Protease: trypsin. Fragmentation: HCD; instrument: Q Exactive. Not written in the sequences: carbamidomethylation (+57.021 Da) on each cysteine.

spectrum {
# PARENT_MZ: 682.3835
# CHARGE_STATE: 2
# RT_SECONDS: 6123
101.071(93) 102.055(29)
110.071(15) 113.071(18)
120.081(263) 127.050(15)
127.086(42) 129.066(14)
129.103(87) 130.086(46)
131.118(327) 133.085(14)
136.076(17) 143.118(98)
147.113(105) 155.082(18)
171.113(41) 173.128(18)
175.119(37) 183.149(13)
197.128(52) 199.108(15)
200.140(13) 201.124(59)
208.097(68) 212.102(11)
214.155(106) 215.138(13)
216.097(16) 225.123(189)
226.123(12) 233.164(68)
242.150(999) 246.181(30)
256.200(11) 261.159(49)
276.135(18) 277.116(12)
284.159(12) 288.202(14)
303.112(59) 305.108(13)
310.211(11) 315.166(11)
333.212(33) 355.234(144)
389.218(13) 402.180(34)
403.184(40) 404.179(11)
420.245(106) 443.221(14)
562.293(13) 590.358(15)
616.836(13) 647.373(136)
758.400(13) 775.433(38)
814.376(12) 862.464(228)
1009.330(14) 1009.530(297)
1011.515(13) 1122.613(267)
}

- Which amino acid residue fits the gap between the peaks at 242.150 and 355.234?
  Peak-to-peak difference 113.084; matches leucine or isoleucine (L/I), residue mass 113.084.

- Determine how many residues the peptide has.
  Residue count: 13.

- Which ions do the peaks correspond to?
  m/z 147.11: y1 +K
m/z 246.18: y2 +V
m/z 333.21: y3 +S
m/z 420.25: y4 +S
m/z 647.37: y7 +GGI
m/z 775.43: y8 +Q
m/z 862.46: y9 +S
m/z 1009.53: y10 +F
m/z 1122.61: y11 +I
m/z 242.15: b2 +LQ
m/z 355.23: b3 +I
m/z 129.10: y1-18
m/z 130.09: y1-17
m/z 758.40: y8-17
m/z 616.84: y12-18^2
m/z 225.12: b2-17
m/z 214.16: a2
m/z 143.12: internal-GI-28
m/z 171.11: internal-GI
m/z 173.13: internal-IS-28
m/z 201.12: internal-IS
m/z 216.10: internal-SQ
m/z 233.16: internal-IF-28
m/z 261.16: internal-IF
m/z 315.17: internal-GGIS
m/z 389.22: internal-QIF
m/z 101.07: imm Q
m/z 120.08: imm F

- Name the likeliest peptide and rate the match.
  LQIFSQGGISSVK
Confidence: 99%

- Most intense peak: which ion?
  Peak at m/z 242.150, assigned b2: the first 2 residues (LQ), charge 1+.

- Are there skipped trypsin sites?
  No.

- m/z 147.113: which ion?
  m/z 147.113 corresponds to y1, i.e. the last residue (K), charge 1+.

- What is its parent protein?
  Protein-glutamine gamma-glutamyltransferase E (TGM3, Q08188), residues 115 to 127.